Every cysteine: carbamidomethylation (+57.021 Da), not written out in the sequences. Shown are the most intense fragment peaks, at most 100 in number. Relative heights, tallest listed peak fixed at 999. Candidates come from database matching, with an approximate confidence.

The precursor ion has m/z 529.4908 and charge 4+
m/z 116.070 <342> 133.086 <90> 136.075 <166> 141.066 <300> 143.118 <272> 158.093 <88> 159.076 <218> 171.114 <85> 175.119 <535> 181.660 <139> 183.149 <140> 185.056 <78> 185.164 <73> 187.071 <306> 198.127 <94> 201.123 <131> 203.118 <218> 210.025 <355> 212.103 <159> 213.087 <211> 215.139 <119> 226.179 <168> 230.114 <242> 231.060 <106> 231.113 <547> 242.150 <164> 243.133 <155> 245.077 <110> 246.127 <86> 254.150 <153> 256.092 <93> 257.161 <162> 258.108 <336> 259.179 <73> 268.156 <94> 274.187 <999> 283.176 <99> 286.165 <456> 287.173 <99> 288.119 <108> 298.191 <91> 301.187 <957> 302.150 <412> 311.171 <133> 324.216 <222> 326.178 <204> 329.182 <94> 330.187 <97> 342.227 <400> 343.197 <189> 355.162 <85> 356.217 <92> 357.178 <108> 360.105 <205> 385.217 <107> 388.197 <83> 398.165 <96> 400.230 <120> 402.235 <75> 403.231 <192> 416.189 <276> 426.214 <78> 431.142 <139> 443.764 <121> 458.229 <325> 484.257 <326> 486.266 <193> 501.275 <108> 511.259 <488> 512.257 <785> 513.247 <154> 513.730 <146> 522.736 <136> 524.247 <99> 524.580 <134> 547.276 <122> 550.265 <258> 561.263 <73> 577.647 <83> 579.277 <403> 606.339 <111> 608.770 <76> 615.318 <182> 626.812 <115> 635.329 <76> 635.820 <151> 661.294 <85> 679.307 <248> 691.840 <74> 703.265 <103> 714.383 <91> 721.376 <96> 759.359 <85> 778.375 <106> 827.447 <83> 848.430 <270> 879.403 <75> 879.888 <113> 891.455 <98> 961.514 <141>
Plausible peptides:
- ADAVDDEELLELVEM[+15.9949]EVR + an aluminium ion in place of three protons (+23.958 Da) (site open): strong
From protein: Elongation factor Tu (tuf, P9WNN1)
Organism: Mycobacterium tuberculosis
Precursor neutral mass: 2113.934 Da
Interpreted peaks: y_1-NH3 (158.093), a_2 (159.076), y_1 (175.119), b_2 (187.071), a_3 (230.114), y_2-NH3 (257.161), b_3 (258.108), y_2 (274.187), a_4 (329.182), internal ELL (356.217), b_4 (357.178), internal DDE (360.105), y_3-H2O (385.217), y_3 (403.231), y_4-CH4SO (486.266), y_8-H2O^2 (513.730), y_8^2 (522.736), y_9-CH4SO^2 (547.276), y_4 (550.265), y_9^2 (579.277), y_10-H2O^2 (626.812), y_10^2 (635.820), y_5-H2O (661.294), y_5 (679.307), y_6-CH4SO (714.383), y_6 (778.375), y_14^2 (879.888), y_7 (891.455)

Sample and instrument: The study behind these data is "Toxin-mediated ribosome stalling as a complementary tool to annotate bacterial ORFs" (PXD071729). The origin of the sample is Mycobacterium tuberculosis H37Rv. Digestion enzyme: trypsin. Data acquired on Orbitrap Eclipse.